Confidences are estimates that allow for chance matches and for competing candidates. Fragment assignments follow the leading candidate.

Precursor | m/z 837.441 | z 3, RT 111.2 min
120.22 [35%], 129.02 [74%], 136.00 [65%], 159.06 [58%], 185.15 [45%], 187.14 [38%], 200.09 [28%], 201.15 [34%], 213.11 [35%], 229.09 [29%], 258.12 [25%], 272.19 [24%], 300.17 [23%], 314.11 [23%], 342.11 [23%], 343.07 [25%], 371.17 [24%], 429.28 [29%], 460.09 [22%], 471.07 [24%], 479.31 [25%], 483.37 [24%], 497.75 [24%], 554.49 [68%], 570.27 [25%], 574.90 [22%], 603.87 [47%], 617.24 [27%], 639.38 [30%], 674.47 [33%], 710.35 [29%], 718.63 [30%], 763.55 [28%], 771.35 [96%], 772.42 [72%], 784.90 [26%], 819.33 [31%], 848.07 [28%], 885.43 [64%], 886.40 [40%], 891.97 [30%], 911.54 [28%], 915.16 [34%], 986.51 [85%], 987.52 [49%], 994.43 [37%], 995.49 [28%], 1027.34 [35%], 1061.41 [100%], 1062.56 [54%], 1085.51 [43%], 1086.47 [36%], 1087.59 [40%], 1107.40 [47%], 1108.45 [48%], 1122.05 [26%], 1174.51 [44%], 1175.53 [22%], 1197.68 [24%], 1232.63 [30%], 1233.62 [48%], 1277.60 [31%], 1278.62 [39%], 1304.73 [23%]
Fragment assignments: y_7 = 771.35 | y_9 = 986.51 | b_9 2+ = 554.49 | immonium Y = 136.00 | y_8 = 885.43 | y_9 13C = 987.52 | b_9 = 1107.40 | b_10 2+ = 603.87 | y_10 = 1085.51 | y_8 13C = 886.40 | a_2 = 187.14 | b_8 = 994.43 | y_10 13C = 1086.47 | immonium F = 120.22 | y_6 = 674.47 | b_11 = 1277.60 | y_11 = 1232.63 | b_11 2+ = 639.38 | b_8 13C = 995.49 | y_5 or y_11 2+ = 617.24 | b_3 = 371.17 | b_8 2+ = 497.75
Ranking:
  LTRAEYEMLVAFVTNPGEILSR selected as M+1 - 0.20
  LTRAEYEMLVAFVTN[Deamidated]PGEILSR - 0.20
  anything else - 0.60
Precursor neutral mass: 2509.301 Da (M+1 peak)

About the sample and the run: Peptides were produced with trypsin as the protease. Instrument: Orbitrap Fusion; fragmentation: HCD. Fragment masses are of low resolution, good to about 0.5 m/z.